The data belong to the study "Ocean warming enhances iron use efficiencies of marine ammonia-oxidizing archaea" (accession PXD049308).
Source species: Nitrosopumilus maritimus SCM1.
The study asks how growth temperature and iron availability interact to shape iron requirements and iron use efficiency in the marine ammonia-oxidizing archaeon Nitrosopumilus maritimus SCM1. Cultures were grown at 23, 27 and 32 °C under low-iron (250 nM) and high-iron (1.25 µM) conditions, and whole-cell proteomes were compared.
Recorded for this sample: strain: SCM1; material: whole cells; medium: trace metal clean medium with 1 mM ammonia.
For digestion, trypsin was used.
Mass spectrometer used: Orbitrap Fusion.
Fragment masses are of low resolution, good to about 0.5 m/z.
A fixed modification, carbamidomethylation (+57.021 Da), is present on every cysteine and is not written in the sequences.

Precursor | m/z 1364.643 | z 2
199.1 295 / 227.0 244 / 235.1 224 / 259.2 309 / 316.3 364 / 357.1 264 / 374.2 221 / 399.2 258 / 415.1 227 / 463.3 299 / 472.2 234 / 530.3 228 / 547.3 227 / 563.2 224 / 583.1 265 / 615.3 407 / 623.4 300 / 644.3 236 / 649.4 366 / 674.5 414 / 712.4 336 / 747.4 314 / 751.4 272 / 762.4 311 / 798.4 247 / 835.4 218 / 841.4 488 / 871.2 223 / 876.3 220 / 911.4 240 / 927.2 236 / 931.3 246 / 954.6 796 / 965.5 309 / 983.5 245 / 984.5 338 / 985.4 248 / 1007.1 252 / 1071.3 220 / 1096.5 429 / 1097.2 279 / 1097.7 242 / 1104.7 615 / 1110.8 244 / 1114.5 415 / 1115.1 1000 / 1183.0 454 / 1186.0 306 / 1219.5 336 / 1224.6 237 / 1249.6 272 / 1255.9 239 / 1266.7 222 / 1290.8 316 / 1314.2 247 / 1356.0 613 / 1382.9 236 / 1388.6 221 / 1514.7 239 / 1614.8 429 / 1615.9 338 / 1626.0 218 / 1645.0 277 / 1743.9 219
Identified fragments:
y(6)	674.5
y(10)	1104.7
y(11)	1219.5
y(12)	1290.8
y(15)	1614.8
y(16)	1743.9
y(20)++	1115.1
y(24)++	1314.2
b(10)	1114.5
y(3)-H2O	357.1
b(10)-H2O	1096.5
a(5) or y(4)-H2O	472.2
precursor-H2O++	1356.0
y(15) isotope	1615.9
Call: TTAPEPQMEEPVQADPFADLADEVK (prob. 90%)
Intensity explained: 29%
Bonds covered: 8 of 24
Source protein: Blue (Type 1) copper domain protein (Nmar_1102, A9A4M0)
Species: Nitrosopumilus maritimus
Measured neutral mass: 2727.271 Da
Order not shown by the fragments: T2-E5, P6-E9, P11-Q13, P16-D19, L20-K25